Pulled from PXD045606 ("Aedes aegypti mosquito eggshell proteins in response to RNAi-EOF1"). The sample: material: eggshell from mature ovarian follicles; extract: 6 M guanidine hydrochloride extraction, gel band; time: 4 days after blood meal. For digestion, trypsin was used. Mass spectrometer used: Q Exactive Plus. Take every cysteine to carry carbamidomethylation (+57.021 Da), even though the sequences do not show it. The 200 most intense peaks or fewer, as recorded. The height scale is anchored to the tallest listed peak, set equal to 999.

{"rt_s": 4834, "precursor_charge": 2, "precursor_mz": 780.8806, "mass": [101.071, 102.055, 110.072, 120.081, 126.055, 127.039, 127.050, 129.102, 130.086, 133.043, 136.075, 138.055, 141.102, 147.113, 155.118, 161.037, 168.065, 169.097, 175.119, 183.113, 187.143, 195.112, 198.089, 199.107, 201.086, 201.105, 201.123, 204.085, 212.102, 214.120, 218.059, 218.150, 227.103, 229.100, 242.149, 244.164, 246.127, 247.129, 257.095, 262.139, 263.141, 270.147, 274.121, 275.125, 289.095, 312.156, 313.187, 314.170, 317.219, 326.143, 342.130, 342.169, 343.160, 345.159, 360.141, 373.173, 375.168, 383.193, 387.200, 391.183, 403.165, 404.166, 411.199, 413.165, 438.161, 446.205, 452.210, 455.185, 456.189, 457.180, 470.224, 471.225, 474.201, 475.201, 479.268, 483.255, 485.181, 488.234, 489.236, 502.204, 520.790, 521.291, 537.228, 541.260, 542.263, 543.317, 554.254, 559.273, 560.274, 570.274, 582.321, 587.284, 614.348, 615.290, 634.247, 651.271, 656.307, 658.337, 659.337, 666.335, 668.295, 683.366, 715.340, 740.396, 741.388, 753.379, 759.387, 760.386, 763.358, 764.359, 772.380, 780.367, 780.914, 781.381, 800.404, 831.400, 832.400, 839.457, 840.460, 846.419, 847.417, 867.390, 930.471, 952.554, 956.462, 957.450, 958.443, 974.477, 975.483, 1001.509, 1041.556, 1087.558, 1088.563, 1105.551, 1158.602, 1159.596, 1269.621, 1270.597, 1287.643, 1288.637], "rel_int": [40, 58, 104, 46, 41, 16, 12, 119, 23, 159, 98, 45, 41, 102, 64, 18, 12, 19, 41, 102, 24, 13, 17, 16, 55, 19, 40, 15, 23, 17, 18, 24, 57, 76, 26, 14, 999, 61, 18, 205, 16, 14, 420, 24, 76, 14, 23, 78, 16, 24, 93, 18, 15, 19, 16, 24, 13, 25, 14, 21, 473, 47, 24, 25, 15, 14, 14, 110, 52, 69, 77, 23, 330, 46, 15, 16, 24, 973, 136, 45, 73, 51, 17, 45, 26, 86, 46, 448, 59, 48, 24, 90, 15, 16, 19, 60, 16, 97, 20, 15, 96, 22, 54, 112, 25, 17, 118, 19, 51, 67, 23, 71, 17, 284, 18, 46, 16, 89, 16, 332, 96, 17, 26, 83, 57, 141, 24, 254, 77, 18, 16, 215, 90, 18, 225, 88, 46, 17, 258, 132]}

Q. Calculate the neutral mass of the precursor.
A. The calculation (m/z − 1.00728) × 2 returns 1559.747 Da.

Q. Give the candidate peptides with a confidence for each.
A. CLEALQSTVAPEDK [99%]

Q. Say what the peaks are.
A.
101.071  imm(Q)
102.055  imm(E)
129.102  y1-H2O
130.086  y1-NH3
133.043  a1
141.102  internal-AP-CO
147.113  y1
169.097  internal-AP
183.113  internal-TV-H2O
199.107  internal-PE-CO
201.086  internal-EA
201.123  internal-TV
227.103  internal-PE
242.149  internal-LQ
246.127  a2
247.129  a2 isotope
262.139  y2
263.141  y2 isotope
274.121  b2
275.125  b2 isotope
313.187  internal-ALQ
314.170  internal-LEA
342.130  internal-PED
373.173  y3-H2O
375.168  a3
391.183  y3
403.165  b3
404.166  b3 isotope
413.165  internal-APED
446.205  a4
470.224  y4-H2O
471.225  y4-H2O isotope
474.201  b4
475.201  b4 isotope
488.234  y4
489.236  y4 isotope
541.260  y5-H2O
542.263  y5-H2O isotope
559.273  y5
560.274  y5 isotope
587.284  b5
658.337  y6
659.337  y6 isotope
715.340  b6
759.387  y7
760.386  y7 isotope
846.419  y8
847.417  y8 isotope
956.462  y9-H2O
957.450  y9-NH3
974.477  y9
975.483  y9 isotope
1087.558  y10
1088.563  y10 isotope
1158.602  y11
1159.596  y11 isotope
1269.621  y12-H2O
1287.643  y12
1288.637  y12 isotope

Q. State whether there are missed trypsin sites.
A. Count: 0.

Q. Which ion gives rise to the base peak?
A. What appears at m/z 246.127 is a2, namely the first 2 residues (CL), charge 1+, minus CO.